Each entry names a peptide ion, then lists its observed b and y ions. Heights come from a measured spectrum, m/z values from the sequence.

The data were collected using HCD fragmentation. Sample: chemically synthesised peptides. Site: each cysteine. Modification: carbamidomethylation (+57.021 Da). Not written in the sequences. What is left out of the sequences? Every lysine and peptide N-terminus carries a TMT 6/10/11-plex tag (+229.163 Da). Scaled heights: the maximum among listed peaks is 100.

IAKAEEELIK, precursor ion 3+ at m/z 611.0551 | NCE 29
343.25	21	b1
376.28	43	y1
386.28	18	b3^2+
421.80	22	b4^2+
486.32	68	b5^2+
489.36	36	y2
550.84	53	b6^2+
602.44	38	y3
615.36	100	b7^2+
671.90	98	b8^2+
709.44	17	y8^2+
728.44	60	b9^2+
731.49	29	y4
744.96	87	y9^2+
860.53	31	y5
989.57	6	y6

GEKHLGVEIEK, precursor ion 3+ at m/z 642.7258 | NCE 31
376.28	67	y1
387.25	13	b3^2+
416.23	17	b2
455.78	72	b4^2+
505.32	39	y2
512.32	100	b5^2+
540.83	41	b6^2+
577.34	9	y8^2+
590.37	65	b7^2+
618.40	41	y3
654.89	78	b8^2+
711.43	30	b9^2+
747.45	50	y4
755.97	20	y9^2+
775.95	22	b10^2+
846.51	17	y5
903.53	80	y6
1016.62	24	y7

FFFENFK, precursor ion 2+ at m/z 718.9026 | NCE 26
376.28	52	y1
377.24	100	b1
523.34	28	y2
524.31	65	b2
637.39	66	y3
671.38	40	b3
766.43	46	y4
800.42	54	b4
913.50	69	y5
914.46	35	b5
1060.57	100	y6
1061.53	53	b6

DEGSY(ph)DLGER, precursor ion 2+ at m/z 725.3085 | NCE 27
175.12	34	y1
304.16	6	y2
345.20	40	b1
361.18	13	y3
474.27	100	y4
531.26	3	b3
976.35	64	b6
1089.43	9	b7
1105.42	10	y9
1146.46	3	b8
1275.50	12	b9

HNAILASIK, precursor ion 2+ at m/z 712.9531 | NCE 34
367.23	100	b1
376.28	94	y1
389.74	3	b5^2+
425.26	2	b6^2+
468.78	1	b7^2+
481.27	58	b2
489.36	30	y2
525.32	3	b8^2+
552.31	85	b3
576.39	69	y3
647.43	82	y4
665.39	91	b4
760.51	96	y5
778.48	59	b5
849.51	41	b6
873.60	38	y6
936.55	18	b7
944.63	36	y7
1049.63	10	b8
1058.68	59	y8

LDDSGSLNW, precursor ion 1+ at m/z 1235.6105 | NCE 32
319.14	3	y2
343.25	22	b1
458.28	48	b2
573.31	100	b3
660.34	20	b4
717.36	28	b5
804.39	66	b6
917.48	48	b7
1031.52	68	b8

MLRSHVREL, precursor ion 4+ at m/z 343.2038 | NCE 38
132.10	16	y1
285.50	5	b5^3+
315.70	100	b3^2+
327.19	8	y5^2+
359.22	34	b4^2+
361.21	79	b1
370.56	16	b7^3+
417.25	84	y3
427.75	66	b5^2+
448.76	24	y7^2+
474.29	32	b2
477.28	16	b6^2+
505.30	11	y8^2+
516.31	74	y4
653.37	8	y5
717.43	13	b4
740.40	8	y6

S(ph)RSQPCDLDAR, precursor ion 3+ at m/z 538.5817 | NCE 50
175.12	31	y1
181.10	2	y3^2+
246.16	100	y2
277.14	1	b2^2+
361.18	3	y3
474.27	8	y4
589.29	4	y5
749.32	5	y6
846.38	5	y7

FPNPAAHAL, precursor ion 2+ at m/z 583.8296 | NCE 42
132.10	3	y1
203.14	2	y2
340.20	14	y3
377.24	59	b1
411.24	2	y4
474.29	4	b2
482.76	1	b7^2+
579.32	2	y6
588.33	100	b3
685.39	6	b4
756.42	33	b5
827.46	30	b6

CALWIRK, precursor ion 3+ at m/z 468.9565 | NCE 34
266.69	6	y2^2+
323.23	5	y3^2+
376.28	57	y1
390.20	20	b1
416.27	3	y4^2+
461.24	54	b2
472.82	7	y5^2+
508.33	19	y6^2+
574.32	100	b3
760.40	40	b4
831.54	3	y4
873.49	5	b5

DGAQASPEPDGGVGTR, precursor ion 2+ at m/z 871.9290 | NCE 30
175.12	10	y1
333.19	4	y3
345.20	40	b1
402.22	7	b2
432.26	1	y4
473.26	16	b3
489.28	2	y5
546.30	100	y6
601.31	23	b4
672.35	24	b5
758.38	37	y8
759.38	49	b6
856.44	1	b7
887.42	2	y9
984.47	20	y10
985.48	39	b8
1071.51	11	y11
1142.54	8	y12
1197.56	28	b10
1254.58	2	b11
1270.60	4	y13
1341.64	1	y14
1398.66	12	y15
1410.67	1	b13
1568.74	2	b15

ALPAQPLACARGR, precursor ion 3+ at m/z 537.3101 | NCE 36
175.12	18	y1
230.14	4	y4^2+
232.14	8	y2
301.21	29	b1
310.16	2	y5^2+
345.68	6	y6^2+
388.24	1	y3
414.29	100	b2
450.75	47	y8^2+
459.28	3	y4
514.77	5	y9^2+
550.29	2	y10^2+
582.38	78	b4
598.82	52	y11^2+
619.31	9	y5
655.36	17	y12^2+
689.89	5	b11^2+
690.35	17	y6
710.44	62	b5
718.41	10	b12^2+
803.43	7	y7
900.48	34	y8
991.61	1	b8
1028.54	2	y9
1099.58	2	y10
1196.63	4	y11

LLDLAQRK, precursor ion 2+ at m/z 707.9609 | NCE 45
343.25	50	b1
366.24	1	y4^2+
376.28	50	y1
422.78	12	y5^2+
456.34	16	b2
532.38	6	y2
571.37	100	b3
660.44	2	y3
684.45	28	b4
731.47	7	y4
755.49	19	b5
844.56	47	y5
883.55	13	b6
959.58	9	y6
1039.65	4	b7
1072.67	9	y7

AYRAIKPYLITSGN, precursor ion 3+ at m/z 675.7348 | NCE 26
133.06	98	y1
190.08	73	y2
277.11	83	y3
301.21	10	b1
310.69	12	b3^2+
346.21	5	b4^2+
378.16	78	y4
402.75	7	b5^2+
491.25	15	y5
581.38	78	b6^2+
604.33	5	y6
667.90	29	y10^2+
711.44	20	b8^2+
767.98	56	b9^2+
824.52	100	b10^2+
863.00	5	y13^2+
864.45	12	y8
875.04	73	b11^2+
918.56	39	b12^2+
947.07	49	b13^2+